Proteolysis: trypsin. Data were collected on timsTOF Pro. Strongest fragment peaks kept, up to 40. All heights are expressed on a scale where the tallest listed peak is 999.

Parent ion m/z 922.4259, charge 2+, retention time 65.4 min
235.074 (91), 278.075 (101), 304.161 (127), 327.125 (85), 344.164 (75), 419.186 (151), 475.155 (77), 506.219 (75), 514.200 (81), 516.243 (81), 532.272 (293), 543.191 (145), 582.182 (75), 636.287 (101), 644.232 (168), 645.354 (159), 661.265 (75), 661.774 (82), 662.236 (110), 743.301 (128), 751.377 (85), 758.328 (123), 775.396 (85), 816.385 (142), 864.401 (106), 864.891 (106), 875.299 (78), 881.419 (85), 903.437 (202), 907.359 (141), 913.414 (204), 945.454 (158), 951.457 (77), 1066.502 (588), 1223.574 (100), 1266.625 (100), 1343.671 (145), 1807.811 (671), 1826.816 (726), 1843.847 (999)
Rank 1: QTNSM[Oxidation]TVYEEILDER
Conf.: very strong, 99%
Alternatives: nothing close
PTMs: oxidation on M5 | Chemical formula: C76H122N20O31S | Theoretical neutral mass: 1842.8306 Da | Share of listed intensity explained: 29% | Neutral mass: 1842.837 Da
Peak annotations: 304.161 = y2, 327.125 = b3-NH3, 419.186 = y3, 532.272 = y4, 645.354 = y5, 661.265 = b6-H2O, 662.236 = b6-NH3, 903.437 = y7, 913.414 = parent-H2O^2+, 1066.502 = y8, 1266.625 = y10